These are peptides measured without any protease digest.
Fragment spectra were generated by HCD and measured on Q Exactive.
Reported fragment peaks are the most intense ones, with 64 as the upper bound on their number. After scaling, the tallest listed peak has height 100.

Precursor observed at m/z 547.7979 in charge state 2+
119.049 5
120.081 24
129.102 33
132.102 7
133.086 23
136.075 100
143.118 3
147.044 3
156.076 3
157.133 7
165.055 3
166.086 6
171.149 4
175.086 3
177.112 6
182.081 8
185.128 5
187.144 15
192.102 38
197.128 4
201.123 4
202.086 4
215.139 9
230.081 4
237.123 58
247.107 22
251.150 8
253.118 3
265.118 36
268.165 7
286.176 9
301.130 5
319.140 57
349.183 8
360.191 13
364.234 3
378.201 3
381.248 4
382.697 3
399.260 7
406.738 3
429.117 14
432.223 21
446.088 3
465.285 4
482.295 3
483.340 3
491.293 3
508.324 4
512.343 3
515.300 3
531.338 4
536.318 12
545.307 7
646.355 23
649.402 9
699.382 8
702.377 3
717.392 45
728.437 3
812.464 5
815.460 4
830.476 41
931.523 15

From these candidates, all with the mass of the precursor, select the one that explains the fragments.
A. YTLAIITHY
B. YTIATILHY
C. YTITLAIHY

Pick B, YTIATILHY.

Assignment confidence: secure
Marked peaks:
m/z 182.081: y1 +Y
m/z 319.140: y2 +H
m/z 432.223: y3 +L
m/z 545.307: y4 +I
m/z 646.355: y5 +T
m/z 717.392: y6 +A
m/z 830.476: y7 +I
m/z 931.523: y8 +T
m/z 265.118: b2 +YT
m/z 378.201: b3 +I
m/z 301.130: y2-H2O
m/z 699.382: y6-H2O
m/z 812.464: y7-H2O
m/z 406.738: y7-H2O(2+)
m/z 247.107: b2-H2O
m/z 360.191: b3-H2O
m/z 237.123: a2
m/z 157.133: int(IA-CO)
m/z 185.128: int(IA)
m/z 187.144: int(TI-CO)
m/z 197.128: int(TI-H2O)
m/z 215.139: int(TI)
m/z 251.150: int(LH)
m/z 268.165: int(TIA-H2O)
m/z 286.176: int(TIA)
m/z 364.234: int(ILH)
m/z 399.260: int(IATI)
m/z 465.285: int(TILH)
m/z 136.075: imm. Y